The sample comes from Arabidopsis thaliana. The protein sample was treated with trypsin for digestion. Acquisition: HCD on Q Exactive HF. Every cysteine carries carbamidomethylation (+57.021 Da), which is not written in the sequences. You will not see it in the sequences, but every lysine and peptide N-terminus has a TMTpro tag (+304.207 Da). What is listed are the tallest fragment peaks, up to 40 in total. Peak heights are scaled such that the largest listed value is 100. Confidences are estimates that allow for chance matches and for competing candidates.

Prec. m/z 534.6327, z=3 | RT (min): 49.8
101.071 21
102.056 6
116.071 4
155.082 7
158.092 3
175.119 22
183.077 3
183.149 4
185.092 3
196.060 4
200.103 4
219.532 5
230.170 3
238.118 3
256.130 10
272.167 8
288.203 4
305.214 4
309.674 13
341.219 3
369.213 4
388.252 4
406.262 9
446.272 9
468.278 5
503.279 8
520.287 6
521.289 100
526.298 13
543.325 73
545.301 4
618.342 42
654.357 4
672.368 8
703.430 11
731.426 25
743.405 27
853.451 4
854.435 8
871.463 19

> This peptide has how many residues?
A total of 12 residues.

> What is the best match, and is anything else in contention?
TDPLQAEPGTIR - near certain

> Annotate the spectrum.
ion	m/z
b2	521.289
y5	543.325
b3	618.342
y7	743.405
b4	731.426
y1	175.119
immonium Q	101.071
y8	871.463
y5-NH3	526.298
a4	703.430
internal-PGT	256.130
b1	406.262
y4	446.272
y5^2	272.167
y8-NH3	854.435
y6	672.368
b2-H2O	503.279
internal-PG	155.082
immonium E	102.056
y8-H2O	853.451
y6-H2O	654.357
internal-QA	200.103
whole tag	305.214
y2	288.203
internal-PGTI	369.213
internal-PGT-H2O	238.118
y1-NH3	158.092